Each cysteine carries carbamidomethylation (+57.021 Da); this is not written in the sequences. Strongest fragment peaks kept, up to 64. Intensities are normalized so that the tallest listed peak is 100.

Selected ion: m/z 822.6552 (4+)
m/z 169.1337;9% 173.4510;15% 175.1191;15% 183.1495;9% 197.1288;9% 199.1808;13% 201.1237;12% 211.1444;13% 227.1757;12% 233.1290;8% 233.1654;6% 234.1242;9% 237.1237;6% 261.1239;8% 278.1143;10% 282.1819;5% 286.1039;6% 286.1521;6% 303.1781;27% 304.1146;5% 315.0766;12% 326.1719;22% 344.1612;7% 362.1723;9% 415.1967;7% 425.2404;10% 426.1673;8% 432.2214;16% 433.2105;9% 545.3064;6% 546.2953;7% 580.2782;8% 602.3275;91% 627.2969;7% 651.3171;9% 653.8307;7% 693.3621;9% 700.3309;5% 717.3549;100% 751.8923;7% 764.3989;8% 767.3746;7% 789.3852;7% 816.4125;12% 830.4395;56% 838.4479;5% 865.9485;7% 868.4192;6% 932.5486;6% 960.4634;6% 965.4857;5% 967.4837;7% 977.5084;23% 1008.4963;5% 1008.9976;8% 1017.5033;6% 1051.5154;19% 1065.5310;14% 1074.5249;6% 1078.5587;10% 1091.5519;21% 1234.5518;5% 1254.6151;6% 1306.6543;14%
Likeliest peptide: IPYTAFAGKEPMPVEVSDTYNFLDGLEQR
Estimated probability: 99%
Modified residues: none | Error: +1.8 ppm | Explained intensity: 78% | Bonds covered: 19 of 28 | Source protein: Fusobacterium outer membrane protein family (HMPREF0397_1154, D5RD69) | Position in protein: 1574-1602 | Protein's organism: Fusobacterium nucleatum | Precursor neutral mass: 3286.592 Da | Order not shown by the fragments: I1-P2, Y3-A5, G8-E10, P11-M12, P13-V14, S17-T19
Peaks accounted for: int(PV-CO) = 169.1337; y1 = 175.1191; a2 = 183.1495; int(PV) = 197.1288; b2 = 211.1444; int(PY-CO) = 233.1290; int(PY) = 261.1239; int(YN) = 278.1143; int(SDT-H2O) = 286.1039; y2-NH3 = 286.1521; y2 = 303.1781; int(SDT) = 304.1146; int(PVE) = 326.1719; int(PYT-H2O) = 344.1612; int(PYT) = 362.1723; y3-NH3 = 415.1967; int(PVEV) = 425.2404; y3 = 432.2214; int(PYTA) = 433.2105; y4 = 545.3064; b5 = 546.2953; int(PYTAF) = 580.2782; y5 = 602.3275; int(PVEVSD) = 627.2969; int(PYTAFA) = 651.3171; b12++ = 653.8307; b6 = 693.3621; y6-NH3 = 700.3309; y6 = 717.3549; b14++ = 751.8923; b7 = 764.3989; b15++ = 816.4125; y7 = 830.4395; b16++ = 865.9485; y8 = 977.5084; b19-H2O++ = 1008.4963; b19-H2O++ 13C = 1008.9976; b19++ = 1017.5033; y9-NH3 = 1074.5249; b10 = 1078.5587; y9 = 1091.5519; y10 = 1254.6151; b12 = 1306.6543

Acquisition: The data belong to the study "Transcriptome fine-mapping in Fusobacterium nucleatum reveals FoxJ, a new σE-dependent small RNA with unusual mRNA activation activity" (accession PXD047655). This sample is of Fusobacterium nucleatum subsp. nucleatum ATCC 23726 origin. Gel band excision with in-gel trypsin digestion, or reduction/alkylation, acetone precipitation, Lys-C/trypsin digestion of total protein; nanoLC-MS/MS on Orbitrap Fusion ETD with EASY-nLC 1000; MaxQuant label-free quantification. Sample details: strain: ATCC 23726; material: cells; genome: NZ_CP028109.1. Protease: trypsin. MS instrument: Orbitrap Fusion | fragmentation: HCD.